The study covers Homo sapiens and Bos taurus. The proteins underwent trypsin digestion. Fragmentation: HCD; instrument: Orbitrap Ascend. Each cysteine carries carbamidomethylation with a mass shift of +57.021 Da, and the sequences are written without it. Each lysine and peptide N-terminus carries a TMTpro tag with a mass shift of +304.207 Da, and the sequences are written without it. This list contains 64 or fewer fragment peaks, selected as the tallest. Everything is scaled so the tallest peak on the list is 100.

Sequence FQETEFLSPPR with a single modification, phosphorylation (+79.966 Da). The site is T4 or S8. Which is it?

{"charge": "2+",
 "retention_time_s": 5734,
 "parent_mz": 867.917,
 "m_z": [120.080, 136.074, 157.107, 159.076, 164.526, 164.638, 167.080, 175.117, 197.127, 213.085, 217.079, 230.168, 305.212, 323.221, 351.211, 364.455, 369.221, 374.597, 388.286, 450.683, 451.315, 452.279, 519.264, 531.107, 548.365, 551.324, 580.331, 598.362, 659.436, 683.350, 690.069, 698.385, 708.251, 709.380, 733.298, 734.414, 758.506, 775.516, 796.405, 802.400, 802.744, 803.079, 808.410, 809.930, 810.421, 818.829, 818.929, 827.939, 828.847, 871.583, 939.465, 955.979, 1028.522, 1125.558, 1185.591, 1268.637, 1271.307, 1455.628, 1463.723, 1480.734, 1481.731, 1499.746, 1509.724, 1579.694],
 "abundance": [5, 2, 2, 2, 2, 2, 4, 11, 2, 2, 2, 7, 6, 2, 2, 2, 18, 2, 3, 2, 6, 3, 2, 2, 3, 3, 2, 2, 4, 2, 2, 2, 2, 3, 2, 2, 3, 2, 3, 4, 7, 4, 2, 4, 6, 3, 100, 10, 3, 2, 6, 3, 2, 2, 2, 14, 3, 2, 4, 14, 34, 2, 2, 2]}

On the basis of b4 at 810.421 and b5 at 939.465, the site that fits is S8, not T4. Answer: S8 (FQETEFLS[Phospho]PPR).

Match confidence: 99%
Matched peaks: immonium F = 120.080, y1-H2O = 157.107, y1 = 175.117, intact tag = 305.212, y3-H2O = 351.211, y3 = 369.221, b1 = 452.279, y5-H3PO4 = 551.324, b2 = 580.331, y6-H3PO4 = 698.385, b3 = 709.380, b4 = 810.421, parent-H3PO4²⁺ = 818.929, b5 = 939.465, y10-H3PO4 = 1185.591, b8-H3PO4 = 1268.637